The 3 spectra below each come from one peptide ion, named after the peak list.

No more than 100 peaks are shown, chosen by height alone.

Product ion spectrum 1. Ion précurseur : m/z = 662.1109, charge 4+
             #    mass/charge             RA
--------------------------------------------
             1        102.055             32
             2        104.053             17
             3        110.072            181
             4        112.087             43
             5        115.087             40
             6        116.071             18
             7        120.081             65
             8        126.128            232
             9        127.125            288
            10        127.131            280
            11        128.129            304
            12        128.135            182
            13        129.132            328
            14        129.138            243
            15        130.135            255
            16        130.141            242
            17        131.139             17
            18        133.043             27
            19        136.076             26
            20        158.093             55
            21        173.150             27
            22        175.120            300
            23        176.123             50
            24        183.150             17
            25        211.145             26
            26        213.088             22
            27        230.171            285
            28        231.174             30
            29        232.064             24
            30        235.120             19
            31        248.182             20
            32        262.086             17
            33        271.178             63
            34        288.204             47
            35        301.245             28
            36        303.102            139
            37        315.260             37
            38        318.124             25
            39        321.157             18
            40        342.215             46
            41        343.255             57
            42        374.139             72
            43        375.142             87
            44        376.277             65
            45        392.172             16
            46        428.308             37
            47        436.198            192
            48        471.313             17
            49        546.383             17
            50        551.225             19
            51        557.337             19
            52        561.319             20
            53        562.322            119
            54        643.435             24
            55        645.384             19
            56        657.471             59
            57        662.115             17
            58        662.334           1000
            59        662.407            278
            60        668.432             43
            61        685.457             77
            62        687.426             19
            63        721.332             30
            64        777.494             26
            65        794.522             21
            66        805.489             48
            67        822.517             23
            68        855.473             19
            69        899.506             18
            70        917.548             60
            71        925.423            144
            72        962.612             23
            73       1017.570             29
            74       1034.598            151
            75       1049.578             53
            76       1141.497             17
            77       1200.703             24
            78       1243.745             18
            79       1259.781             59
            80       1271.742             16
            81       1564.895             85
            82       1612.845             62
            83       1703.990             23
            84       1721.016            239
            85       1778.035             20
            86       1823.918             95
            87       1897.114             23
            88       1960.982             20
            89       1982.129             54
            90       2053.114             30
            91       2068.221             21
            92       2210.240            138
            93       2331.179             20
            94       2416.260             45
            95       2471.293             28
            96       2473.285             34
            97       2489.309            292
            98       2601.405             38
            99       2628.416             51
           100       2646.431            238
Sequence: [TMT6plex]-VVTRHPDLK[TMT6plex]TDGFGIDTC[Carbamidomethyl]R
Estimated confidence: 0.99
Alternatives: none
Elemental formula: C109[13C]8H191N31[15N]2O34S
Explained intensity: 57%
Ions assigned: [(175.120, "y1"), (436.198, "y3"), (551.225, "y4"), (721.332, "y6"), (925.423, "y8"), (1141.497, "y10"), (1823.918, "y14"), (1960.982, "y15"), (428.308, "b2"), (685.457, "b4"), (822.517, "b5"), (1034.598, "b7"), (1721.016, "b11"), (1778.035, "b12"), (1982.129, "b14"), (2210.240, "b16"), (158.093, "y1-17"), (318.124, "y2-17"), (668.432, "b4-17"), (805.489, "b5-17"), (1017.570, "b7-17"), (1703.990, "b11-17"), (301.245, "a1"), (794.522, "a5"), (662.115, "p^4"), (213.088, "int(PD)"), (235.120, "int(HP)"), (262.086, "int(TC[Carbamidomethyl])"), (687.426, "int(DLK[TMT6plex]T)"), (899.506, "int(PDLK[TMT6plex]TD)"), (110.072, "immonium H"), (112.087, "immonium R-17"), (120.081, "immonium F"), (133.043, "immonium C(cam)"), (230.171, "intact tag"), (126.128, "reporter"), (127.125, "reporter"), (127.131, "reporter"), (128.129, "reporter"), (128.135, "reporter"), (129.132, "reporter"), (129.138, "reporter"), (130.135, "reporter"), (130.141, "reporter"), (131.139, "reporter"), (176.123, "y1 13C"), (231.174, "intact tag 13C")]

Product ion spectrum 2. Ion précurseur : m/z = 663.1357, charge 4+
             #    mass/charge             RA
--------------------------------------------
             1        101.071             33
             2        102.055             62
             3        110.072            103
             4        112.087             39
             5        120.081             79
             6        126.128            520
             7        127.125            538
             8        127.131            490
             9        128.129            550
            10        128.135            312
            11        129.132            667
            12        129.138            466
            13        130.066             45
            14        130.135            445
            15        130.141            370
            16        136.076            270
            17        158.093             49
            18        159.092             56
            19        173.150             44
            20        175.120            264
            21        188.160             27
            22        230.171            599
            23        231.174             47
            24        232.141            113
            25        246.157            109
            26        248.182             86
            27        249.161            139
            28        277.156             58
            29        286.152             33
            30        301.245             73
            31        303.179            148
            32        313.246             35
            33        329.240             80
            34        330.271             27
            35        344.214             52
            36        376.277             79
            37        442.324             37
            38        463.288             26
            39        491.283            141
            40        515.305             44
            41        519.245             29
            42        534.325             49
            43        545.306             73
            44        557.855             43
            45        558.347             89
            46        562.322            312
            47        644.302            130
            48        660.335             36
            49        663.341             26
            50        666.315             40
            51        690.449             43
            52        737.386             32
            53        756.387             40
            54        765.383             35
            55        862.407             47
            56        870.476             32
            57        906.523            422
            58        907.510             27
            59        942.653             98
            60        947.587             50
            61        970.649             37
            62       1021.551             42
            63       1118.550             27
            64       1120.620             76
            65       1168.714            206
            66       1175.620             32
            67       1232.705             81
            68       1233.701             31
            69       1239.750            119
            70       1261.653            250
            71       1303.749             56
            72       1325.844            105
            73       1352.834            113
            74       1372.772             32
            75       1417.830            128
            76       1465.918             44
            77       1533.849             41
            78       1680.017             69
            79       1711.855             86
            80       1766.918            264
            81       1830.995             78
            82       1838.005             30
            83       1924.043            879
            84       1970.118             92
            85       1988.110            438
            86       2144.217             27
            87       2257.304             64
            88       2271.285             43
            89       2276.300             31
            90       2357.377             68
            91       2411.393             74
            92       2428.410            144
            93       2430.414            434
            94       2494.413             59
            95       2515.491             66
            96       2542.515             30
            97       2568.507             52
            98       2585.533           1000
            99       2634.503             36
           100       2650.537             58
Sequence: [TMT6plex]-VLGK[TMT6plex]NM[Oxidation]DAIIVDSEK[TMT6plex]TGR
Estimated confidence: 0.90
Alternatives: none
Elemental formula: C106[13C]12H204N27[15N]3O35S
Explained intensity: 51%
Ions assigned: [(175.120, "y1"), (232.141, "y2"), (690.449, "y4"), (906.523, "y6"), (1021.551, "y7"), (1120.620, "y8"), (1417.830, "y11"), (329.240, "b1"), (442.324, "b2"), (970.649, "b5"), (1232.705, "b7"), (1303.749, "b8"), (158.093, "y1-17"), (2144.217, "y16-64"), (2257.304, "y17-64"), (1168.714, "b7-64"), (1239.750, "b8-64"), (1352.834, "b9-64"), (1465.918, "b10-64"), (1680.017, "b12-64"), (301.245, "a1"), (942.653, "a5"), (102.055, "immonium E"), (112.087, "immonium R-17"), (230.171, "intact tag"), (126.128, "reporter"), (127.125, "reporter"), (127.131, "reporter"), (128.129, "reporter"), (128.135, "reporter"), (129.132, "reporter"), (129.138, "reporter"), (130.135, "reporter"), (130.141, "reporter"), (231.174, "intact tag 13C"), (1233.701, "b7 13C")]

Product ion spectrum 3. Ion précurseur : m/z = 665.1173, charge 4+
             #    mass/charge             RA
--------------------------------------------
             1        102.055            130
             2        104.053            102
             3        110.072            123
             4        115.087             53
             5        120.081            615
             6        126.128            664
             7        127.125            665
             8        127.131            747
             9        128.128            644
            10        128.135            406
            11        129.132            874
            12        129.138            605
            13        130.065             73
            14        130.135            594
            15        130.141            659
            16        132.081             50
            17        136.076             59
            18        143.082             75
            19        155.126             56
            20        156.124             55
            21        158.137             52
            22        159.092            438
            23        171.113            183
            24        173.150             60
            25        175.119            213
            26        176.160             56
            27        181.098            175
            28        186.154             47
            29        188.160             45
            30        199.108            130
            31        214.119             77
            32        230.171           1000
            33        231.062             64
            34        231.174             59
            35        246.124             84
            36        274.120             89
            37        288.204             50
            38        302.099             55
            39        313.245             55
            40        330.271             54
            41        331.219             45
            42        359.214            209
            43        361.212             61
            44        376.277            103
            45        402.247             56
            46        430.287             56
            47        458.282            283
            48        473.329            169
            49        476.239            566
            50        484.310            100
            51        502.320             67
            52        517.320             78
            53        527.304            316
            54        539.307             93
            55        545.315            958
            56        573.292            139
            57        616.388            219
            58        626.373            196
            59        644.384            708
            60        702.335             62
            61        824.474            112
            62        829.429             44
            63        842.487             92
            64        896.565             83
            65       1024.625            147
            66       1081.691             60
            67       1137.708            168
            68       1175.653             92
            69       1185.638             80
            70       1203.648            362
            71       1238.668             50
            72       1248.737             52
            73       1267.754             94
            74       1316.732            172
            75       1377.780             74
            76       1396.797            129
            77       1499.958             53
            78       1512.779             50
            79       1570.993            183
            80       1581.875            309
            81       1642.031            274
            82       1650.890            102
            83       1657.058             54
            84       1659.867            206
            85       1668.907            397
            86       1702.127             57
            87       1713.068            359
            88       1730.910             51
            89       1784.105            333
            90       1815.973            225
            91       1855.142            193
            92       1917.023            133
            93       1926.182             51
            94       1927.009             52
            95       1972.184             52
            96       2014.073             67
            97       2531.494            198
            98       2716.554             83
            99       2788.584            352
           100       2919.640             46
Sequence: [TMT6plex]-EVSVPTFSWEEIQK[TMT6plex]HNLR
Estimated confidence: 0.99
Alternatives: none
Elemental formula: C115[13C]8H191N29[15N]2O34
Explained intensity: 71%
Ions assigned: [(175.119, "y1"), (288.204, "y2"), (402.247, "y3"), (539.307, "y4"), (896.565, "y5"), (1024.625, "y6"), (1137.708, "y7"), (1581.875, "y10"), (1668.907, "y11"), (1815.973, "y12"), (1917.023, "y13"), (2014.073, "y14"), (359.214, "b1"), (458.282, "b2"), (545.315, "b3"), (644.384, "b4"), (842.487, "b6"), (1185.638, "b16^2"), (1248.737, "y8-18"), (1377.780, "y9-18"), (1650.890, "y11-18"), (527.304, "b3-18"), (626.373, "b4-18"), (824.474, "b6-18"), (331.219, "a1"), (430.287, "a2"), (517.320, "a3"), (616.388, "a4"), (171.113, "int(PT-28)"), (181.098, "int(PT-18)"), (199.108, "int(PT)"), (246.124, "int(SW-28)"), (274.120, "int(SW)"), (102.055, "immonium E"), (110.072, "immonium H"), (120.081, "immonium F"), (159.092, "immonium W"), (230.171, "intact tag"), (126.128, "reporter"), (127.125, "reporter"), (127.131, "reporter"), (128.128, "reporter"), (128.135, "reporter"), (129.132, "reporter"), (129.138, "reporter"), (130.135, "reporter"), (130.141, "reporter"), (231.174, "intact tag 13C")]

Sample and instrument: The material is from Homo sapiens. Tryptic digestion, TMT 10-plex labelling of eight samples, pooling, basic reversed-phase HPLC into 12 fractions; each fraction analysed directly for proteome and after phosphopeptide enrichment; HCD on Q Exactive HF-X; MaxQuant/Andromeda peak lists. Recorded for this sample: strain: iPSC line with NKX2-1 GFP and SFTPC tdTomato reporters; material: iPSC-derived alveolar epithelial type 2 cells; genotype: doxycycline-inducible KRAS G12D in AAVS1; extract: whole proteome; tmt mix: doxycycline vs vehicle. Peptides were produced with trypsin as the protease. Spectra were acquired on Q Exactive HF-X. Fragment peaks have been charge-reduced to 1+ wherever their charge could be determined.